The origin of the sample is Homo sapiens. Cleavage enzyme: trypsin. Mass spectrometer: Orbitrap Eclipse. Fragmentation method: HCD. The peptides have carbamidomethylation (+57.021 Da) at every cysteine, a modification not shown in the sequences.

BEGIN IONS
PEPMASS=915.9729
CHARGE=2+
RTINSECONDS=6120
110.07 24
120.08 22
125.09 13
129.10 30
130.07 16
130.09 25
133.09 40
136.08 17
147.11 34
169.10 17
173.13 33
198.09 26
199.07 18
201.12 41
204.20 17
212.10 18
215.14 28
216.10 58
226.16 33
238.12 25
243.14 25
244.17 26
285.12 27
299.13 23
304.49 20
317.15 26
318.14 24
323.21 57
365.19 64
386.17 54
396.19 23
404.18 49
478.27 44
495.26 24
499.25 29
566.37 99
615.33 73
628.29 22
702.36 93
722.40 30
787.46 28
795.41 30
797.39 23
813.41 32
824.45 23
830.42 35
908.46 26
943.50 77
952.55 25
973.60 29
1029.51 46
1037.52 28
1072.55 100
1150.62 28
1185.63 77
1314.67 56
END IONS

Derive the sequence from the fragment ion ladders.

Since the precursor at m/z 915.9729 has charge 2+, its neutral mass is 1829.931 Da.

y fragments, read from the C-terminus, starting with one water and one proton (19.018):
y1 147.11: +128.09 = K
y3 365.19: +218.08 = perhaps A + M(+15.99), or M + S (order unknown)
y4 478.27: +113.08 = L/I
y5 615.33: +137.06 = H
y6 702.36: +87.03 = S
y7 830.42: +128.06 = Q
y8 943.50: +113.08 = L/I
y9 1072.55: +129.05 = E
y10 1185.63: +113.08 = L/I
y11 1314.67: +129.04 = E
From: last y ion; to: whole peptide (MH+); difference: 516.27 = an unassigned stretch

From the N-terminus, the b series, with one proton (1.007) as its origin:
b ion 317.15: +316.14 = perhaps C(+57.02) + R (order unknown)
b ion 404.18: +87.03 = S

From b 404.18, y 1314.67 and the neutral mass: 113.10 = L/I

So far the sequence reads <gap 316.14>SLELELQSHL<gap 218.08>K, with masses in place of the unread parts. Leu and Ile weigh the same, so both are written L.

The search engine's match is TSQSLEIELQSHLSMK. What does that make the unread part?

TSQ accounts for the 316.14 gap (calc. 316.138).
SM accounts for the 218.08 gap (calc. 218.073).
Peptide mass: 1829.919 Da (calculated).

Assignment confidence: 99%
Peaks accounted for:
1072.55,y9
702.36,y6
943.50,y8
1185.63,y10
615.33,y5
365.19,y3
216.10,internal-SQ
1314.67,y11
386.17,b4-H2O
404.18,b4
478.27,y4
201.12,internal-SL
830.42,y7
147.11,y1
173.13,internal-SL-CO
813.41,y7-NH3
129.10,y1-H2O
499.25,b5-H2O
215.14,internal-LE-CO
317.15,b3
198.09,internal-SQ-H2O
130.09,y1-NH3
243.14,internal-LE
110.07,H immonium
299.13,b3-H2O
628.29,b6-H2O